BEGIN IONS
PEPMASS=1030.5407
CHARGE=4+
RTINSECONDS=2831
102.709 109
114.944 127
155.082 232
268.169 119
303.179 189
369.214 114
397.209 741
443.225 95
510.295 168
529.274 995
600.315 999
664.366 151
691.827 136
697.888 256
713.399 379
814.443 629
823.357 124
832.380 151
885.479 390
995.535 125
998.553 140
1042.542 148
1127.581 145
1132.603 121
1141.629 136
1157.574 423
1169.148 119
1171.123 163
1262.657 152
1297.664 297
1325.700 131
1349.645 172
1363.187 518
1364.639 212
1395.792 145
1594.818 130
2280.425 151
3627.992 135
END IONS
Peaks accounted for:
| m/z | ion |
|---|---|
| 303.18 | y2 +QR |
| 529.27 | y4 +PE |
| 600.32 | y5 +A |
| 713.40 | y6 +I |
| 814.44 | y7 +T |
| 885.48 | y8 +A |
| 998.55 | y9 +I |
| 697.89 | y13^2 |
| 1042.54 | b10 |
| 1157.57 | b11 +D |
| 691.83 | b13^2 +PQ |
| 1594.82 | b15 +VL |
| 1297.66 | b25^2 |
| 1363.19 | b26^2 +M |
| 1364.64 | b13-18 |
| 155.08 | internal PG |
| 397.21 | internal PGLE |
| 510.30 | internal PGLEI |
Top hit: AIVAATTHYNDPQVLAEVSKDLGEAMPGLEIATIAPEQR
Chance of being right: 90%
PTMs: none
Calculated mass: 4118.0994 Da
Intensity explained: 72%
From protein: Pyridoxal 5'-phosphate synthase subunit PdxS (pdxS, A0A1M6LG50)
Position in protein: 250-288
Measured neutral mass: 4118.134 Da
Stretches of unproven order: A1-N10, P12-Q13, V14-L15, A16-A25, P27-E30, P36-E37, Q38-R39

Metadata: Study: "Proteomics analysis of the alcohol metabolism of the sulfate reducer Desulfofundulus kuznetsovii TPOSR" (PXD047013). The sample comes from Desulfofundulus sp. TPOSR. Recorded for this sample: strain: TPOSR (DSM 110707); genome: GCF_011393055.1; material: cells; treatment: lactate (20 mM) as electron donor; time: mid-exponential phase. Enzymatic digestion was performed using trypsin. Fragmentation by HCD; spectra measured on Orbitrap Exploris 480.